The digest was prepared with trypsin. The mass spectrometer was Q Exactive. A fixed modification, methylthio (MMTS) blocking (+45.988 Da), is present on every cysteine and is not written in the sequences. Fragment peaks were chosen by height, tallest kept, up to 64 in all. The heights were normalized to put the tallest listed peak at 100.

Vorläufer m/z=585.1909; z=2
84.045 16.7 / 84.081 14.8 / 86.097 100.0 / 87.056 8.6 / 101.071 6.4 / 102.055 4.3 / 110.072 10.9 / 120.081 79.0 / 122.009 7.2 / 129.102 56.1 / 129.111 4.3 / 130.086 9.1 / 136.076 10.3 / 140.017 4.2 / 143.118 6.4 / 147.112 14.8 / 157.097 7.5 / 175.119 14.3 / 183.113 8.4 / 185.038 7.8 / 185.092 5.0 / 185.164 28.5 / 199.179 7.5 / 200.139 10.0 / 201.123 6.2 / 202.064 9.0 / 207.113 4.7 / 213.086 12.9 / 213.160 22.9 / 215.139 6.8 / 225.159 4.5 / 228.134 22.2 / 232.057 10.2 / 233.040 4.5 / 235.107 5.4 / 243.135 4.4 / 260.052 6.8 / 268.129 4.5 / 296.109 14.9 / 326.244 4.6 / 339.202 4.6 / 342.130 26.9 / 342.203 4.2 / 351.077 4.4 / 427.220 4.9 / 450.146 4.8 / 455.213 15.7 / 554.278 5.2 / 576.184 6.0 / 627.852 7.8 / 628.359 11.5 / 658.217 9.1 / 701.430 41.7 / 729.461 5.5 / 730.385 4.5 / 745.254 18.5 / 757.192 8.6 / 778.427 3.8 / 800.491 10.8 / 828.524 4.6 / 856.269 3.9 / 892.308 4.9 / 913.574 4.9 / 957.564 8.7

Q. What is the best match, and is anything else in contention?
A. QCFSCNVCK, 99%

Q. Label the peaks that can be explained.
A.
imm(Q-NH3): 84.045
imm(K-NH3): 84.081
imm(N): 87.056
a1: 101.071
imm(F): 120.081
y1-H2O: 129.102
y1-NH3: 130.086
y1: 147.112
b2-H2O: 260.052
y2: 296.109
int(SCN): 351.077
int(SCNV): 450.146
parent-H2O++: 576.184
y5: 658.217
y6: 745.254
b6-H2O: 757.192

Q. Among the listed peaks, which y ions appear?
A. y1, y2, y5 and y6.